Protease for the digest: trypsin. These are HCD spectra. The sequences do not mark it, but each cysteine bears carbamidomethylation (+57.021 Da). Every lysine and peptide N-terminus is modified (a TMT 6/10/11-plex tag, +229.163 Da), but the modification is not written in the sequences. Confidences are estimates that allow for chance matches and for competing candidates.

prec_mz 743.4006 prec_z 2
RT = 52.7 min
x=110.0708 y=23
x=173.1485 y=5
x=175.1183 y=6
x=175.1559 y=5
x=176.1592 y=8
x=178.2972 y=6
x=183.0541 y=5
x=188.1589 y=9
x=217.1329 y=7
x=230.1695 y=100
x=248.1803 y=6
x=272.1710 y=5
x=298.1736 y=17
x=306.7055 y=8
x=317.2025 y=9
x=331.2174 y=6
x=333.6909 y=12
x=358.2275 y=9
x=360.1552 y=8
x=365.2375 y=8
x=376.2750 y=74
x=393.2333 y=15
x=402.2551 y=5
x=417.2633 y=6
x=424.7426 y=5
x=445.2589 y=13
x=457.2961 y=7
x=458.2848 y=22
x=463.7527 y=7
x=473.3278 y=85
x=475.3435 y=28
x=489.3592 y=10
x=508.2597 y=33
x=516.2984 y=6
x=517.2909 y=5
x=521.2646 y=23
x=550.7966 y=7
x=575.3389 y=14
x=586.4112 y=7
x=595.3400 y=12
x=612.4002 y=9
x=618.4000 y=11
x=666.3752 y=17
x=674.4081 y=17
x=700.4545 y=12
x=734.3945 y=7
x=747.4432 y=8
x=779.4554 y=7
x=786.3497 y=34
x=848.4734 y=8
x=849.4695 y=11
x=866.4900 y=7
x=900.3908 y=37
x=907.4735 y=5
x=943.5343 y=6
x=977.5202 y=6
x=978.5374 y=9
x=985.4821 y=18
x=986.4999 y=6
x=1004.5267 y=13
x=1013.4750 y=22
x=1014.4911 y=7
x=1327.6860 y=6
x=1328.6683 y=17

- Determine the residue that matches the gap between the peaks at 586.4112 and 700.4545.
  Between the peaks lies a gap of 114.0433, matching asparagine (N), for which the residue mass is 114.0429.

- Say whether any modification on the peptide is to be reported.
  No, there is none to report.

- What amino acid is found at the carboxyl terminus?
  The residue is lysine (K).

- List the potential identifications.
  #1 YDYDNLPK: 99%

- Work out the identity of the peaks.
  376.28: y1, 473.33: y2, 586.41: y3, 700.45: y4, 978.54: y6, 393.23: b1, 508.26: b2, 786.35: b4, 900.39: b5, 1013.48: b6, 365.24: a1, 985.48: a6, 734.39: precursor-H2O++, 230.17: whole tag

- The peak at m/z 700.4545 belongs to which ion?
  m/z 700.4545: y4, the last 4 residues (NLPK), charge 1+.

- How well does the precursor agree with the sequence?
  The m/z should be 743.4031 in theory, so the error is -3.4 ppm.

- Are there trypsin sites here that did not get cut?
  None.